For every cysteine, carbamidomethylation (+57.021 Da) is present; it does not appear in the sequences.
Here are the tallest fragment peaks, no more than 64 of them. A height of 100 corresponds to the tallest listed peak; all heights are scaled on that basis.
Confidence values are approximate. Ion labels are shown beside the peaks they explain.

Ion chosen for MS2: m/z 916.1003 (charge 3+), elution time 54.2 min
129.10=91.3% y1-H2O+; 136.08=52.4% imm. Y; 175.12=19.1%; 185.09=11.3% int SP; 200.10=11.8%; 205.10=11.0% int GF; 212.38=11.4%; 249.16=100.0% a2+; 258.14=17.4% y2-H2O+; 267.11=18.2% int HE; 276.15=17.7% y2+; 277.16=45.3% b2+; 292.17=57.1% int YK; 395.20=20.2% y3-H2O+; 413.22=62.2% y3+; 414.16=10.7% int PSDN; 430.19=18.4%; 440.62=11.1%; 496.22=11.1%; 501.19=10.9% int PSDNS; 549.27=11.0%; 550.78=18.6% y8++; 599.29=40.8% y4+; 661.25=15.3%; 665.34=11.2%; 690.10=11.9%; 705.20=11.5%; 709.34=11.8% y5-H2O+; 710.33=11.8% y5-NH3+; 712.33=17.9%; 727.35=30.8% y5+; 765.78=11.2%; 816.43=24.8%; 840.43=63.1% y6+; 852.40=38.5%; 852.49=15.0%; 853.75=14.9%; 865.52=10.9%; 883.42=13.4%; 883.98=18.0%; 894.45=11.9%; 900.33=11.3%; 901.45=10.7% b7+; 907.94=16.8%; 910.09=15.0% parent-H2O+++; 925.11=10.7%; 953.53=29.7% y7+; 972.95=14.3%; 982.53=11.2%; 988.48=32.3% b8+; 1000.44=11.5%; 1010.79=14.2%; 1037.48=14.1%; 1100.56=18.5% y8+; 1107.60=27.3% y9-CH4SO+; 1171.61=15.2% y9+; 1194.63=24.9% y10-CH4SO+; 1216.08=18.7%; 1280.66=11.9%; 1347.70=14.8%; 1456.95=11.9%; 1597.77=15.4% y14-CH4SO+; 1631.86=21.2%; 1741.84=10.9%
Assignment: YIYKGFESPSDNSSAM(ox)LLQWHEK
Chance of being right: 99%
Modifications: oxidation on M16; Chemical formula: C124H180N30O39S; Monoisotopic mass: 2745.2745 Da; Precursor error: +1.7 ppm; Matched intensity: 63%; Backbone bonds with an ion: 11 of 22; Species: Homo sapiens; Observed mass: 2745.279 Da

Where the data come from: The biological source of the sample is Homo sapiens. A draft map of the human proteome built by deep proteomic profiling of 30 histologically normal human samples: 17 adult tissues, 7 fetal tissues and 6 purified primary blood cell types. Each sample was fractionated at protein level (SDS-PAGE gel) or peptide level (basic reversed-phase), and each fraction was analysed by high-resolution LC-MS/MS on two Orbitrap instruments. The sample: clinical group: histologically normal; time: fetal; material: ovary; extract: basic reversed-phase peptide fractionation; method: basic reversed-phase fractionation, LTQ Orbitrap Elite; fraction: 13. The protein sample was treated with trypsin for digestion. Acquired with HCD fragmentation.